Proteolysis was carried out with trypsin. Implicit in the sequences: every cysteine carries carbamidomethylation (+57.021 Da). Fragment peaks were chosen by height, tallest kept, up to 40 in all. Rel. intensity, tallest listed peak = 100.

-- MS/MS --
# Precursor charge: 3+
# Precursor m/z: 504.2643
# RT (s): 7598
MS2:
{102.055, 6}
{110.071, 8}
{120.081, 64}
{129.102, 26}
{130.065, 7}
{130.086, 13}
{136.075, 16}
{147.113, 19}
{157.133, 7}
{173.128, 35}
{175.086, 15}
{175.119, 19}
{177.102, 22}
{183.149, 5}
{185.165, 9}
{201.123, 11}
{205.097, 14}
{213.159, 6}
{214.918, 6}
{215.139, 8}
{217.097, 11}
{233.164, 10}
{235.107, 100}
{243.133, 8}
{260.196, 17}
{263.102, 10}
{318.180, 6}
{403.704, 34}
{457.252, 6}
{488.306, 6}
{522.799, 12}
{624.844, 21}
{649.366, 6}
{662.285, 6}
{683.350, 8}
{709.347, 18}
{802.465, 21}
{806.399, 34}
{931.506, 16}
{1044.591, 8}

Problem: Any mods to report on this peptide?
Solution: No, none to report.

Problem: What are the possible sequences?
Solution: DFGFLEGKEVELK [99%]

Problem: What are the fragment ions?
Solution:
immonium E	102.055
immonium F	120.081
y1-H2O	129.102
y1-NH3	130.086
y1	147.113
internal FG-CO	177.102
internal FG	205.097
internal LE-CO	215.139
a2	235.107
internal LE	243.133
y2	260.196
b2	263.102
internal GFL	318.180
y8-H2O++	457.252
y4	488.306
y9++	522.799
y11++	624.844
y7	802.465
y8	931.506
y9	1044.591

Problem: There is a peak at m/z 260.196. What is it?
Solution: The ion y2 accounts for m/z 260.196: the last 2 residues (LK), charge 1+.

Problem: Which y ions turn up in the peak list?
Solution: y1, y2, y4, y7, y8, y9 and y11.